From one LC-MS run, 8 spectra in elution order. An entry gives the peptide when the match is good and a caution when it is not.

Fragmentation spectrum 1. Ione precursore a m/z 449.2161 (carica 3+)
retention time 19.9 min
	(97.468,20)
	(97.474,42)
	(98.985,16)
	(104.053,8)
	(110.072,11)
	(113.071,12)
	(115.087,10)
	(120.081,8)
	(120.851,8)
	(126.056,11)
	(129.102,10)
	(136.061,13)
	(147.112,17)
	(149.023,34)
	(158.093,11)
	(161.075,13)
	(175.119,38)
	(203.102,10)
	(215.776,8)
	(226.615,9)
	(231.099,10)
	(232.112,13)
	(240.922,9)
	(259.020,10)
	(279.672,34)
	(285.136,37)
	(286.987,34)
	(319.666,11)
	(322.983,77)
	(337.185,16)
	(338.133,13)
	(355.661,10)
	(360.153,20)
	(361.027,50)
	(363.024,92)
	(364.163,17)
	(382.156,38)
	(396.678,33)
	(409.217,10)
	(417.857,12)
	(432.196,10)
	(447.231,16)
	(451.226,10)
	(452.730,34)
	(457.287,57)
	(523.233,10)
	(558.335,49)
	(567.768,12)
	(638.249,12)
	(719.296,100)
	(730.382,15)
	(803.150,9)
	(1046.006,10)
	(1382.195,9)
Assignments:
* 147.112 = y1
* 457.287 = y4
* 558.335 = y5
* 279.672 = y5++
* 337.185 = y6++
* 730.382 = y7
* 409.217 = y8++
* 452.730 = y9++
* 567.768 = y11++
* 129.102 = y1-H2O
Peptide candidates:
* NPTESSGN[Deamidated]TGRPK - confident, 99%
Elemental formula: C53H88N18O23 | Bonds covered: 8 of 12 | Observed mass: 1344.626 Da | Residues whose order the peaks leave open: N1-P2, T3-E4, G10-P12

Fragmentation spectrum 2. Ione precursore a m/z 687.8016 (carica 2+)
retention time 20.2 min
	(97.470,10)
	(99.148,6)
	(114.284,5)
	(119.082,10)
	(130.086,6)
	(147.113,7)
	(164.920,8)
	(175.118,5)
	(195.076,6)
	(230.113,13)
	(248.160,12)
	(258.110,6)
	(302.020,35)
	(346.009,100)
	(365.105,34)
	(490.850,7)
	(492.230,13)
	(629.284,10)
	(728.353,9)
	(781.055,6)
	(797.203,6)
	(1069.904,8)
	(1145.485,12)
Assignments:
* 147.113 = y1
* 248.160 = y2
* 492.230 = y4
* 629.284 = y5
* 728.353 = y6
* 1145.485 = y9
* 230.113 = b2
* 130.086 = y1-NH3
Peptide candidates:
* TQEQC[Carbamidomethyl]VHN[Deamidated]ETK - probable, 95%
Elemental formula: C54H87N17O23S | Bonds covered: 6 of 10 | Observed mass: 1373.589 Da | Residues whose order the peaks leave open: T1-Q2, E3-C5, N8-E9

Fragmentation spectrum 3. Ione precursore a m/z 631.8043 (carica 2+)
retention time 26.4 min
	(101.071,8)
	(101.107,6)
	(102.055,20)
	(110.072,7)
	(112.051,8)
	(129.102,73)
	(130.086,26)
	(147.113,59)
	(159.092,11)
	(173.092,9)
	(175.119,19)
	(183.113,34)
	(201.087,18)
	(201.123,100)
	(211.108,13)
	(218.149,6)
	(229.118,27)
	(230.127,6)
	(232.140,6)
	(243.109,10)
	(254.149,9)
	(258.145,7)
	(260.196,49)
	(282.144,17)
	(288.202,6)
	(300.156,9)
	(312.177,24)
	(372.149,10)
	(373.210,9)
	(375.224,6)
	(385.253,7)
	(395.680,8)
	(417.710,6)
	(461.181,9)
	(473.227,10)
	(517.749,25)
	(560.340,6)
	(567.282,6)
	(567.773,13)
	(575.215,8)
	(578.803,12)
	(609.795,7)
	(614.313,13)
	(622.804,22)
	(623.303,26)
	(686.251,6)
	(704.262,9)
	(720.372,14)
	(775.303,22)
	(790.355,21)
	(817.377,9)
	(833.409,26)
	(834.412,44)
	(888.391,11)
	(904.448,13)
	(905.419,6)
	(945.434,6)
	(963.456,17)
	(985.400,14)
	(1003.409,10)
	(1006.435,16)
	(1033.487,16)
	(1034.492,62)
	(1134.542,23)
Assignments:
* 147.113 = y1
* 260.196 = y2
* 375.224 = y3
* 560.340 = y4
* 720.372 = y5
* 834.412 = y6
* 417.710 = y6++
* 963.456 = y7
* 1034.492 = y8
* 517.749 = y8++
* 567.282 = y9++
* 229.118 = b2
* 300.156 = b3
* 888.391 = b7
* 1003.409 = b8
* 129.102 = y1-H2O
* 130.086 = y1-NH3
* 473.227 = y7-H2O++
* 211.108 = b2-H2O
* 282.144 = b3-H2O
* 985.400 = b8-H2O
* 102.055 = a1
* 201.123 = a2
* 622.804 = parent-H2O++
* 173.092 = AE-CO internal
* 201.087 = AE internal
* 461.181 = C[Carbamidomethyl]K[Carbamidomethyl]D internal
* 101.107 = Imm-K
* 623.303 = parent-H2O++ isotope
Peptide candidates:
* EVAENC[Carbamidomethyl]K[Carbamidomethyl]DIK - probable, 90%
Elemental formula: C51H87N15O20S | Bonds covered: 9 of 9 | Observed mass: 1261.594 Da | Residues whose order the peaks leave open: none

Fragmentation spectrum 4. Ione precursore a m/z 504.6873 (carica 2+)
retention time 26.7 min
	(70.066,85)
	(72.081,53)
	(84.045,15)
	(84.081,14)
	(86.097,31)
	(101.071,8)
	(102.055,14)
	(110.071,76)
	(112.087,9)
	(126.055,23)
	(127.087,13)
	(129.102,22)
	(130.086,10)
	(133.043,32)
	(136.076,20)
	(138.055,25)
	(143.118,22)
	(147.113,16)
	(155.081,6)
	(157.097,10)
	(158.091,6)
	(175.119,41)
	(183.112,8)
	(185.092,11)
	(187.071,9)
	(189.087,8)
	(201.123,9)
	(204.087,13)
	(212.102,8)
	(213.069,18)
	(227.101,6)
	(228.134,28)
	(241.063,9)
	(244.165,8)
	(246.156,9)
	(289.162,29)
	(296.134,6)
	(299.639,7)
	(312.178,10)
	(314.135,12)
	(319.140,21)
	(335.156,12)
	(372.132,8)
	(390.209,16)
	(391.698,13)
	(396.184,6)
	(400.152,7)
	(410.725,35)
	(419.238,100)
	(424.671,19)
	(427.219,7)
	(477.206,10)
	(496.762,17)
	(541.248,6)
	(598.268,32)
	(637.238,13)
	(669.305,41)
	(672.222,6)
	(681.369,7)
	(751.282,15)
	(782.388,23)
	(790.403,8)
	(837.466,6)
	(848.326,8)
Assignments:
* 319.140 = y2
* 477.206 = y4
* 637.238 = y5
* 751.282 = y6
* 848.326 = y7
* 424.671 = y7++
* 372.132 = b3
* 672.222 = b6-H2O
* 133.043 = a1
* 296.134 = GTH internal
* 70.066 = Imm-P
* 110.071 = Imm-H
* 136.076 = Imm-Y
Peptide candidates:
* C[Carbamidomethyl]PNC[Carbamidomethyl]GTHY - probable, 85%
* anything else - unlikely, 15%
Elemental formula: C40H57N13O14S2 | Bonds covered: 5 of 7 | Observed mass: 1007.360 Da | Residues whose order the peaks leave open: G5-T6, H7-Y8

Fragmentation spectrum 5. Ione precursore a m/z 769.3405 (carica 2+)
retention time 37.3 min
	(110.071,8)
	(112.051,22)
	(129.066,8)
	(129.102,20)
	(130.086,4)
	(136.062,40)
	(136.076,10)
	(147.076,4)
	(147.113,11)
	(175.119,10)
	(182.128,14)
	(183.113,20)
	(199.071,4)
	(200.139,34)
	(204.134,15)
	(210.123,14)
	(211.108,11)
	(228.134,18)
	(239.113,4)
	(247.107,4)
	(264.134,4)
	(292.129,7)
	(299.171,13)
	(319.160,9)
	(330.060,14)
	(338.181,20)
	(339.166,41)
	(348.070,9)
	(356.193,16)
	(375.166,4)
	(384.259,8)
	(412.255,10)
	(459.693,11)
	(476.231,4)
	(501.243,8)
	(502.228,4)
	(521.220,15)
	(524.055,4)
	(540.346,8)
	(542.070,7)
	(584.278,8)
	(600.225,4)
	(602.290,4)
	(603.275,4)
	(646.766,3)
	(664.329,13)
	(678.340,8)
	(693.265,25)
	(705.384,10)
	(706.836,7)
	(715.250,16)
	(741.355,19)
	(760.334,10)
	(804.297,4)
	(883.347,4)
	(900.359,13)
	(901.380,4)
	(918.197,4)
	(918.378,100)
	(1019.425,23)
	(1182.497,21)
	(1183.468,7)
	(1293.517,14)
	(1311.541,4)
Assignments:
* 147.113 = y1
* 204.134 = y2
* 319.160 = y3
* 521.220 = y5
* 693.265 = y7
* 918.378 = y9
* 459.693 = y9++
* 1019.425 = y10
* 1182.497 = y11
* 228.134 = b2
* 356.193 = b3
* 129.102 = y1-H2O
* 130.086 = y1-NH3
* 804.297 = y8-NH3
* 1293.517 = y12-NH3
* 646.766 = y12-H2O++
* 210.123 = b2-H2O
* 211.108 = b2-NH3
* 338.181 = b3-H2O
* 339.166 = b3-NH3
* 501.243 = b4-H2O
* 502.228 = b4-NH3
* 602.290 = b5-H2O
* 603.275 = b5-NH3
* 200.139 = a2
* 760.334 = parent-H2O++
* 264.134 = QY-CO internal
* 292.129 = QY internal
* 600.225 = PQGDSD internal
* 136.076 = Imm-Y
Peptide candidates:
* QVQYTPQGDSDDGK - confident, 99%
Elemental formula: C63H96N18O27 | Bonds covered: 9 of 13 | Observed mass: 1536.666 Da | Residues whose order the peaks leave open: Q1-V2, P6-Q7, G8-D9, S10-D11

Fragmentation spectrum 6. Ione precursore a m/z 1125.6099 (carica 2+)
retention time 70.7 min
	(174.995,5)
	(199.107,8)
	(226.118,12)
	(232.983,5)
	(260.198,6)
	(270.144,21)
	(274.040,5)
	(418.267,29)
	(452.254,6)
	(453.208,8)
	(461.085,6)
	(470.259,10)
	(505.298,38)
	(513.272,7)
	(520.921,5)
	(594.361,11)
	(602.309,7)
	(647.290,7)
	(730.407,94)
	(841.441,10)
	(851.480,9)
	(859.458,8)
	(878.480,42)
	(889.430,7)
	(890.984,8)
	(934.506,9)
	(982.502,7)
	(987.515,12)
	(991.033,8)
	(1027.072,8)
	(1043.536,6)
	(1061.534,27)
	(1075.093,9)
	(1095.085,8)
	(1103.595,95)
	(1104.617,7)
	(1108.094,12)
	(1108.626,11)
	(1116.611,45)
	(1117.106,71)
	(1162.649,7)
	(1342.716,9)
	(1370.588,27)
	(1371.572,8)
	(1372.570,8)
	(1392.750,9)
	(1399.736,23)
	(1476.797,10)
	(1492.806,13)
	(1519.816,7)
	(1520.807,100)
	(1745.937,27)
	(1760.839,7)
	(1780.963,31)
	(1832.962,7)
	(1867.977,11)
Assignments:
* 260.198 = y2
* 418.267 = y4
* 505.298 = y5
* 730.407 = y7
* 987.515 = y9
* 1399.736 = y13
* 1780.963 = y16
* 890.984 = y16++
* 1867.977 = y17
* 934.506 = y17++
* 991.033 = y18++
* 1075.093 = y20++
* 199.107 = b2
* 270.144 = b3
* 470.259 = b5
* 851.480 = b8
* 1162.649 = b11
* 1392.750 = b13
* 1520.807 = b14
* 1745.937 = b16
* 1832.962 = b17
* 841.441 = y8-NH3
* 452.254 = b5-H2O
* 1043.536 = b20-H2O++
* 1492.806 = a14
* 1116.611 = parent-H2O++
* 1117.106 = parent-NH3++
* 226.118 = PQ internal
Peptide candidates:
* TPALSPQRPLTTQ[Deamidated]QPQSGTLK - likely, 75%
* TPALSPQRPLTTQQ[Deamidated]PQSGTLK - unlikely, 20%
These differ only in where the modification sits.
Observed mass: 2249.205 Da

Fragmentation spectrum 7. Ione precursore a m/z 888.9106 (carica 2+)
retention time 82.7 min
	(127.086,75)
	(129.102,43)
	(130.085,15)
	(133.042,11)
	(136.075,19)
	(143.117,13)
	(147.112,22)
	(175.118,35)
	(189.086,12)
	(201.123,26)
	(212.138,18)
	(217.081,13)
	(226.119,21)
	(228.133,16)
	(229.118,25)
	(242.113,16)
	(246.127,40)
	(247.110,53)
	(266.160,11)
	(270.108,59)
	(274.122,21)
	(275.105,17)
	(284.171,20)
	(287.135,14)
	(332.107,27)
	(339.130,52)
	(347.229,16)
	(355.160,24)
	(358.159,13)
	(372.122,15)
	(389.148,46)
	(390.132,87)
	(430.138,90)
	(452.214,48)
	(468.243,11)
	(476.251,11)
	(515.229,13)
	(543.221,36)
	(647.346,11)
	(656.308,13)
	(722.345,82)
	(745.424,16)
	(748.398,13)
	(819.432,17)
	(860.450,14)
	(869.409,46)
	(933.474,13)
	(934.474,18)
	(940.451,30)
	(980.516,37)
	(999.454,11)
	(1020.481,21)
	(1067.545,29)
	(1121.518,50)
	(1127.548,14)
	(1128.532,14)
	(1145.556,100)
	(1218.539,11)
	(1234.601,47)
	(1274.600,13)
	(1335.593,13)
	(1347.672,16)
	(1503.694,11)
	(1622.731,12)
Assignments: -
Peptide candidates: unassigned
Observed mass: 1775.807 Da

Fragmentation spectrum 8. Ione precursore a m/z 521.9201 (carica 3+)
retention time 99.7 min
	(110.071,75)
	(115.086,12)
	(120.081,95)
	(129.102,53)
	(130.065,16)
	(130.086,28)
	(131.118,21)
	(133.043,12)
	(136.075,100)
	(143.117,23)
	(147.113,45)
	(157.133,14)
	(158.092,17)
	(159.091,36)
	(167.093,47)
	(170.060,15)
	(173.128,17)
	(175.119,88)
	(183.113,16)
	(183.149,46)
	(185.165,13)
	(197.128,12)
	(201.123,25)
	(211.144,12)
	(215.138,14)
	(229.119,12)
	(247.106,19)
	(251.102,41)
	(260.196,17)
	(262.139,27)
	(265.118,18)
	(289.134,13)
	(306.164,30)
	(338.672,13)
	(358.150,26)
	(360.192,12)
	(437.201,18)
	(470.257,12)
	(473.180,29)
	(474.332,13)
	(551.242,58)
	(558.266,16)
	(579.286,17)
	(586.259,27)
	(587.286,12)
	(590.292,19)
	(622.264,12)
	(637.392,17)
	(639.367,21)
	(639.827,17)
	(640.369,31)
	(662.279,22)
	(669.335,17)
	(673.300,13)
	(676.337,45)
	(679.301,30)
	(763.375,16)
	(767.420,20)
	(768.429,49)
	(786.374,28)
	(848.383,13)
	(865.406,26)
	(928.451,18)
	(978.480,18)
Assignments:
* 175.119 = y1
* 306.164 = y2
* 437.201 = y3
* 551.242 = y4
* 679.301 = y5
* 865.406 = y7
* 978.480 = y8
* 229.119 = b2
* 586.259 = b4
* 786.374 = b6
* 158.092 = y1-NH3
* 289.134 = y2-NH3
* 662.279 = y5-NH3
* 848.383 = y7-NH3
* 201.123 = a2
* 558.266 = a4
* 473.180 = DYH[Carbamidomethyl] internal
* 110.071 = Imm-H
* 136.075 = Imm-Y
Peptide candidates:
* LDYH[Carbamidomethyl]ISVQNMMR - possible, 45%
* [Carbamidomethyl]-LDYHISVQNMMR - unlikely, 30%
* anything else - unlikely, 25%
These differ only in where the modification sits.
Observed mass: 1562.738 Da

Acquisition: Sample origin: Mus musculus. The sample: genotype: wild type. Cleavage enzyme: trypsin. Spectra were recorded on Q Exactive Plus using HCD fragmentation.